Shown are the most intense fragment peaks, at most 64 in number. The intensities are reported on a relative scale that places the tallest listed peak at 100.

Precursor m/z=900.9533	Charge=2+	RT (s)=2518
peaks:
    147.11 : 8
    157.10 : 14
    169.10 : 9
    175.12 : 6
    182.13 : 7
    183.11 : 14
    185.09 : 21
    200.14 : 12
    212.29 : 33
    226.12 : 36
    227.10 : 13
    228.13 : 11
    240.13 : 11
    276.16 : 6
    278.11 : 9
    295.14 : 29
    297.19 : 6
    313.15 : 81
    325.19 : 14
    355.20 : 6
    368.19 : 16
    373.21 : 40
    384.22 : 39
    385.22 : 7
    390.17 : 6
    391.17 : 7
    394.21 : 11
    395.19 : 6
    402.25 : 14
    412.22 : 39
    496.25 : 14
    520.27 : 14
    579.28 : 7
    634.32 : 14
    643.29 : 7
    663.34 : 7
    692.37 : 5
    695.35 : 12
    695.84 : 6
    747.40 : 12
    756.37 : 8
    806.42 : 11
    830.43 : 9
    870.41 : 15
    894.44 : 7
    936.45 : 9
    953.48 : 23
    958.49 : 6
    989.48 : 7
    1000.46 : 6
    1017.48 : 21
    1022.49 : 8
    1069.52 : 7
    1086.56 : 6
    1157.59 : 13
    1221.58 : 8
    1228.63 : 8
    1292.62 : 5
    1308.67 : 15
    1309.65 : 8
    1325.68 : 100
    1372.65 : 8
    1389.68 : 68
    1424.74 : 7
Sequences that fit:
1. SPQVPAAQQM(ox)LNFPEK (confident, 99%)
Monoisotopic mass: 1799.8876 Da | Mass error: +2.5 ppm | Intensity explained: 73% | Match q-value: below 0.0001 | From protein: SWI/SNF complex subunit SMARCC1 (SMARCC1, Q92922) | Organism: Homo sapiens | Observed mass: 1799.892 Da
Ion assignments: y1 +K = 147.11 | y2 +E = 276.16 | y3 +P = 373.21 | y4 +F = 520.27 | y5 +N = 634.32 | y6 +L = 747.40 | y7 +M(ox) = 894.44 | y8 +Q = 1022.49 | y10 +AQ = 1221.58 | y11 +A = 1292.62 | y12 +P = 1389.68 | y12 2+ = 695.35 | b2 +SP = 185.09 | b3 +Q = 313.15 | b4 +V = 412.22 | y3-H2O = 355.20 | y8-CH4SO = 958.49 | y9-CH4SO = 1086.56 | y10-CH4SO = 1157.59 | y11-CH4SO = 1228.63 | y12-CH4SO = 1325.68 | y12-NH3 = 1372.65 | y12-CH4SO 2+ = 663.34 | b3-H2O = 295.14 | b4-H2O = 394.21 | b4-NH3 = 395.19 | a2 = 157.10 | a4 = 384.22 | int(PA) = 169.10 | int(QV-CO) = 200.14 | int(PQ) = 226.12 | int(PE) = 227.10 | int(QV) = 228.13 | int(PAA) = 240.13 | int(PQV) = 325.19 | int(PAAQ) = 368.19 | int(PAAQQ) = 496.25 | int(PAAQQM(ox)) = 643.29

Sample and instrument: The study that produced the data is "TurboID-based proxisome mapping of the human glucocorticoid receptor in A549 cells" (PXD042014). Material from Homo sapiens was analysed. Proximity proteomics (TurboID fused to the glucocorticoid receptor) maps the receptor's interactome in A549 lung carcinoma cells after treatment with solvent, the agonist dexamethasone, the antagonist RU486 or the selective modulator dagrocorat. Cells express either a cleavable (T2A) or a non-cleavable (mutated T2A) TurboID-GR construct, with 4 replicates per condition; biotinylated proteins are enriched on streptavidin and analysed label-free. Recorded for this sample: strain: A549; material: cells; extract: streptavidin pull-down of biotinylated proteins. The enzyme used for digestion was trypsin. Run on Q Exactive HF, fragmented with HCD.